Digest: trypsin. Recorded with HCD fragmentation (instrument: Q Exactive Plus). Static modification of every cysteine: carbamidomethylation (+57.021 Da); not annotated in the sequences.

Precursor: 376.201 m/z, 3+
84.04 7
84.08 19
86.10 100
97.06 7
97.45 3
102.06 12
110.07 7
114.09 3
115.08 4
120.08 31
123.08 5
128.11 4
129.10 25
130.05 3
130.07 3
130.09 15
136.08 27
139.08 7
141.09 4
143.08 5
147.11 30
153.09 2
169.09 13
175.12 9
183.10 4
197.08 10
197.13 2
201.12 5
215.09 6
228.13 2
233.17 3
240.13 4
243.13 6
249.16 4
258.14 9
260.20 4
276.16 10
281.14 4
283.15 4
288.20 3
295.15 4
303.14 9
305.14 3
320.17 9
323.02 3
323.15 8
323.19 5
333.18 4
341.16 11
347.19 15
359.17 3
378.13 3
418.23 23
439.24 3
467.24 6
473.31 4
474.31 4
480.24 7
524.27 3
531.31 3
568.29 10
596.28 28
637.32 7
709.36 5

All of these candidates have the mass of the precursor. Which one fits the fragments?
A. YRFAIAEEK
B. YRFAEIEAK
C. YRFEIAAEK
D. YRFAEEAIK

Best fit: C

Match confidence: 0.99
Explained peaks: 147.11 y1; 276.16 y2; 347.19 y3; 418.23 y4; 531.31 y5; 320.17 b2; 467.24 b3; 596.28 b4; 709.36 b5; 129.10 y1-H2O; 130.09 y1-NH3; 258.14 y2-H2O; 303.14 b2-NH3; 439.24 a3; 568.29 a4; 143.08 AA internal; 243.13 EI internal; 84.04 imm(E-H2O); 84.08 imm(K-NH3); 86.10 imm(L/I); 102.06 imm(E); 120.08 imm(F); 136.08 imm(Y)